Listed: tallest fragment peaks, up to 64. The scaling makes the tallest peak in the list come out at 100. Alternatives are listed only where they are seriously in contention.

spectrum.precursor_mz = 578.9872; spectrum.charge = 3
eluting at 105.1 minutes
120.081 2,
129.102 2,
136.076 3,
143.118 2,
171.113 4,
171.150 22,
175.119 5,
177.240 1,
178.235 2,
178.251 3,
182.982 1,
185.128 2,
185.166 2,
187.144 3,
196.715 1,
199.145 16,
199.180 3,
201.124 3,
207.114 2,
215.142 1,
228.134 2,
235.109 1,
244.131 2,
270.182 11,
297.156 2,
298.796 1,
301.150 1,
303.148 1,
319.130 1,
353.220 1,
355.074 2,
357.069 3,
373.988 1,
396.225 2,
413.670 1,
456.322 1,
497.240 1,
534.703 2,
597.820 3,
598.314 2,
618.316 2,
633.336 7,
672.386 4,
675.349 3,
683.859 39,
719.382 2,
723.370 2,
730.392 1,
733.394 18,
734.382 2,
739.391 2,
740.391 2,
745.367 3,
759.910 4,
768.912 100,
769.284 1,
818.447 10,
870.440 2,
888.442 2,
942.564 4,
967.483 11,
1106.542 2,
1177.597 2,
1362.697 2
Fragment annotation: y_1 (175.119), y_6 (723.370), y_7 (870.440), y_8 (967.483), y_10(2+) (597.820), y_11(2+) (633.336), y_12(2+) (683.859), y_13(2+) (733.394), y_14(2+) (768.912), y_15(2+) (818.447), b_2 (199.145), b_3 (270.182), y_10-17 (1177.597), y_12-17(2+) (675.349), y_14-18(2+) (759.910), a_2 (171.150), internal VA-28 (143.118), internal VA (171.113), internal VT (201.124), internal TAA (244.131), immonium F (120.081)
Putative peptide: VVAVTAARPFAVC[Carbamidomethyl]FAR
How sure: high, 99%
Alternative assignments: none
Mods: carbamidomethylation on C13
Calculated monoisotopic mass: 1733.9399 Da
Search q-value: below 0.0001
Protein match: Mitochondrial carrier (mtch-1, H2KYJ5)
Measured neutral mass: 1733.940 Da

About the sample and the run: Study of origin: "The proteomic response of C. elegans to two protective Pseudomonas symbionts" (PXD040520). The biological material was derived from Caenorhabditis elegans. Recorded for this sample: material: whole body; genotype: wild type; treatment: Escherichia coli OP50 (control); time: 12 h post L4 (young adult); medium: peptone-free medium plates. Proteolysis was carried out with trypsin. Fragment spectra were generated by HCD and measured on Orbitrap Fusion Lumos.